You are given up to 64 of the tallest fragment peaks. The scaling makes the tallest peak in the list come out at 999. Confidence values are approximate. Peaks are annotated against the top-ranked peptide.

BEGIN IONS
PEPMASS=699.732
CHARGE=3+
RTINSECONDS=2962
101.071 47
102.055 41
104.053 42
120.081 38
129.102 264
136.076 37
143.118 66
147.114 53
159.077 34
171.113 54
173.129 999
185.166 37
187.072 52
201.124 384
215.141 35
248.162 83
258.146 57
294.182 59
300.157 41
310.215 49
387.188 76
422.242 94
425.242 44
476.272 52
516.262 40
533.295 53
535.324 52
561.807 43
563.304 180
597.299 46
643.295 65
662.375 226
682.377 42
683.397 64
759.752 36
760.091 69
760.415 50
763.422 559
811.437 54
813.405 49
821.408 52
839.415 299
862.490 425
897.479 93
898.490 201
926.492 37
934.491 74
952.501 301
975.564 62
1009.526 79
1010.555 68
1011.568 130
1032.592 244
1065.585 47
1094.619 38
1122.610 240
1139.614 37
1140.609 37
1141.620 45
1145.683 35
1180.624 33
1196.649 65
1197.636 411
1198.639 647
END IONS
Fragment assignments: 147.114: y1 +K, 248.162: y2 +T, 476.272: y4 +DI, 563.304: y5 +S, 662.375: y6 +V, 763.422: y7 +T, 862.490: y8 +V, 975.564: y9 +I, 1032.592: y10 +G, 1145.683: y11 +L, 310.215: b3 +LPV, 839.415: b8, 952.501: b9 +L, 1065.585: b10 +L, 1122.610: b11 +G, 129.102: y1-18, 821.408: b8-18, 934.491: b9-18, 1094.619: a11, 425.242: internal PVID, 102.055: imm E
Possible peptides: {"LPVIDGDELLGIVTVSDITK": 0.99}
PTMs: none | Theoretical neutral mass: 2096.1617 Da | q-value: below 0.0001 | Protein: CBS domain-containing protein (MMP1251, Q6LXU6) | Position in protein: 105-124 | Measured neutral mass: 2096.174 Da

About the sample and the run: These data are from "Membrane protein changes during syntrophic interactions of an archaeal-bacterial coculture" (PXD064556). The study's record names Nitratidesulfovibrio vulgaris str. Hildenborough and Methanococcus maripaludis S2. Sample details: treatment: monoculture; material: whole cells; medium: CCMA medium, anaerobic, 37 °C; time: stationary phase. Digest: trypsin. MS2 spectra: HCD, acquired on Orbitrap Exploris 480.